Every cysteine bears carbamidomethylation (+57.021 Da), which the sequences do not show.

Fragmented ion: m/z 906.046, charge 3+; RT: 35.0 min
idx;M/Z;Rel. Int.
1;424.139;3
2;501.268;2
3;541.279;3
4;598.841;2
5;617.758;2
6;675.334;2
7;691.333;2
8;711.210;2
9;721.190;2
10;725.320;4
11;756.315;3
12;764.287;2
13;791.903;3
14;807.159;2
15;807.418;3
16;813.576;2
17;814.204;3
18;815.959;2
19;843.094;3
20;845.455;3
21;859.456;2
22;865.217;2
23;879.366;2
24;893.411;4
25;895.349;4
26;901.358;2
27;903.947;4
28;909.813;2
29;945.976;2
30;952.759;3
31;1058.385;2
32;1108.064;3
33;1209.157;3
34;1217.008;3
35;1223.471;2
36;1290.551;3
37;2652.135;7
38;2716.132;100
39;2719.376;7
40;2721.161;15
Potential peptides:
#1 HMDDIISGEFSSGMM[+15.9949]ADWANDDKK - speculative
#2 HMDDIISGEFSSGM[+15.9949]MADWANDDKK - speculative
Measured neutral mass: 2715.116 Da
Annotated peaks (best match):
2716.132  prec
725.320  b6

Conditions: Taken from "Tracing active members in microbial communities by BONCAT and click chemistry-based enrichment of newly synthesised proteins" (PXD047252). The study's record names Saccharomyces cerevisiae and Escherichia coli str. K-12 substr. W3110. Conditions of this sample: extract: newly synthesised protein eluate (amino acid-blocked streptavidin beads). The digesting enzyme was trypsin. The mass spectrometer used for acquisition was Bruker Daltonics timsTOF series.